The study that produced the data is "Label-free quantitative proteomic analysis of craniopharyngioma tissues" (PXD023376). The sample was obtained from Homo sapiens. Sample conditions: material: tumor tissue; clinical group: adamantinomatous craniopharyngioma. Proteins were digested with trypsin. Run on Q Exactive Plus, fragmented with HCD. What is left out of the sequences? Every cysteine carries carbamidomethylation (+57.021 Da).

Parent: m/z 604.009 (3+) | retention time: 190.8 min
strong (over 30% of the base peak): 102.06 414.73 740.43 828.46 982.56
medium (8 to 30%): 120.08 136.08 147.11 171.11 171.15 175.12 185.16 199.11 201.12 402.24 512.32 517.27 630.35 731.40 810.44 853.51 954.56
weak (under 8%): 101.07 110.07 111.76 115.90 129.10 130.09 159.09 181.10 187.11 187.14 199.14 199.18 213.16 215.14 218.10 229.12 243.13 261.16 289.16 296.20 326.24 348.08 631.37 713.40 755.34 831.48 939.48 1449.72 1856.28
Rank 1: LRIELDIEPTIDLNR, probability 0.99
Modified residues: none | Formula: C79H136N22O26 | Monoisotopic mass: 1808.9996 Da | Share of listed intensity explained: 79% | Bond coverage: 10 of 14 | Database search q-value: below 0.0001 | Taxon: Homo sapiens
What each peak is:
y1 175.12
y2 289.16
y3 402.24
y4 517.27
y5 630.35
y6 731.40
y7 828.46
y7²⁺ 414.73
b4 512.32
b6 740.43
b7 853.51
b8 982.56
y6-H2O 713.40
y7-H2O 810.44
y8-H2O 939.48
a8 954.56
int PT-CO 171.11
int PT-H2O 181.10
int TI-CO 187.14
int PT 199.11
int LD-CO 201.12
int TI 215.14
int LD 229.12
int IE 243.13
immonium E 102.06